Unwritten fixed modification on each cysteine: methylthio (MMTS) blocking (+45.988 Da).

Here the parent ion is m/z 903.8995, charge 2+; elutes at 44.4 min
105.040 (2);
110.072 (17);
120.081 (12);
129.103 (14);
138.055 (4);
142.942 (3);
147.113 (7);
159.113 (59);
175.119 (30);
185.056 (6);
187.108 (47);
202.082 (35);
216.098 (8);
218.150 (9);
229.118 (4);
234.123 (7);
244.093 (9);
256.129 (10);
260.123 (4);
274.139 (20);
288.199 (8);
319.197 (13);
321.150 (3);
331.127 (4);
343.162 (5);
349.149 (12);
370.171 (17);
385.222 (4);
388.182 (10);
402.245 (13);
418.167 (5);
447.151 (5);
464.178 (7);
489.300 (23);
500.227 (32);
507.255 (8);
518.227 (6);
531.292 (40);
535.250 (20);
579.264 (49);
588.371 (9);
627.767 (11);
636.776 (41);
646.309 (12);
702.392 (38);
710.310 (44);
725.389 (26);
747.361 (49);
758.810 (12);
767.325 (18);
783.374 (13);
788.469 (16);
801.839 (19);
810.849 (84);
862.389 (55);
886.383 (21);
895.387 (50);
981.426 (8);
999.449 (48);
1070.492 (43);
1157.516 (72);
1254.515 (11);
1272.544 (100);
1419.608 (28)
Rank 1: SVSNFN[+0.9840]SAHDTDENLR
Chance of being right: 99%
Not ruled out: nothing close
PTMs: deamidation on N6 | Share of listed intensity explained: 82% | Bonds covered: 14 of 15 | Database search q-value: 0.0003 | Observed mass: 1805.784 Da | Stretches of unproven order: S1-V2
Assigned peaks: {"immonium H": 110.07, "immonium F": 120.08, "a2": 159.11, "y1": 175.12, "b2": 187.11, "internal SN": 202.08, "internal EN-CO": 216.10, "internal EN": 244.09, "b3-H2O": 256.13, "b3": 274.14, "y2": 288.20, "internal SNF": 349.15, "b4-H2O": 370.17, "y3-NH3": 385.22, "b4": 388.18, "y3": 402.25, "internal SNFN[+0.9840]": 464.18, "y8++": 500.23, "a5": 507.26, "b5-NH3": 518.23, "y4": 531.29, "b5": 535.25, "y10++": 579.26, "y11-H2O++": 627.77, "y11++": 636.78, "y5": 646.31, "y12++": 710.31, "y6": 747.36, "y13-NH3++": 758.81, "y13++": 767.33, "y14-H2O++": 801.84, "y14++": 810.85, "y7": 862.39, "p-NH3++": 895.39, "y8": 999.45, "y9": 1070.49, "y10": 1157.52, "y11": 1272.54, "y12": 1419.61}

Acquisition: The sample material stems from Gallus gallus. Sample conditions: strain: specific-pathogen-free White Leghorn; material: spleen; time: 4 days post-infection. Protease: trypsin. Data were collected on Q Exactive.